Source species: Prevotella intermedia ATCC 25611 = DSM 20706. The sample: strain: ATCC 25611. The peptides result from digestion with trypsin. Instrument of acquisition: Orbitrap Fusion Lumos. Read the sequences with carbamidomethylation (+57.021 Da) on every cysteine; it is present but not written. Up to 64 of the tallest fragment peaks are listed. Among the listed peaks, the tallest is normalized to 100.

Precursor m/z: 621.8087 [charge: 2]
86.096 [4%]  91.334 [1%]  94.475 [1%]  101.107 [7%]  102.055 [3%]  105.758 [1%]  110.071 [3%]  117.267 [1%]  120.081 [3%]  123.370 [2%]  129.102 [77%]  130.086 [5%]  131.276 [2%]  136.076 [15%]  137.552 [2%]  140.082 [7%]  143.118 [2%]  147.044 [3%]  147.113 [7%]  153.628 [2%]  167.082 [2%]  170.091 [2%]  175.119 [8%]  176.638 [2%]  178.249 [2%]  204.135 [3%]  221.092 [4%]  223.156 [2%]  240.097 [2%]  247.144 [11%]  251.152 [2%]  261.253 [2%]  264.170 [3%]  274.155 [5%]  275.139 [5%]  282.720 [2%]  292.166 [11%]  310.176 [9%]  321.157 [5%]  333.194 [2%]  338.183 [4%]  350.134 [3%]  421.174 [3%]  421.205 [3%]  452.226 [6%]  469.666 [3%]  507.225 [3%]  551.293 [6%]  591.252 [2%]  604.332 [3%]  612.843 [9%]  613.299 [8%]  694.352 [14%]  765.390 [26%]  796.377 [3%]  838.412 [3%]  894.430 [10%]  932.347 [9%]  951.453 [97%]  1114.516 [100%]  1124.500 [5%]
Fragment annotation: 1114.52 (y9); 951.45 (y8); 765.39 (y6); 136.08 (Y immonium); 694.35 (y5); 292.17 (b2); 894.43 (y7); 175.12 (y1); 613.30 (prec-NH3++); 101.11 (a1); 551.29 (y4); 452.23 (y3); 274.16 (b2-H2O); 275.14 (b5++); 321.16 (y2-NH3); 221.09 (internal-YG); 338.18 (y2); 350.13 (internal-YGE); 102.06 (E immonium); 264.17 (a2); 421.17 (internal-YGEA)
Putative peptide: KYGEAE[Methyl]VNYR [90%]
PTMs: methylation on E6; Precursor error: -1.0 ppm; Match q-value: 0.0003; Observed mass: 1241.603 Da; Order not shown by the fragments: none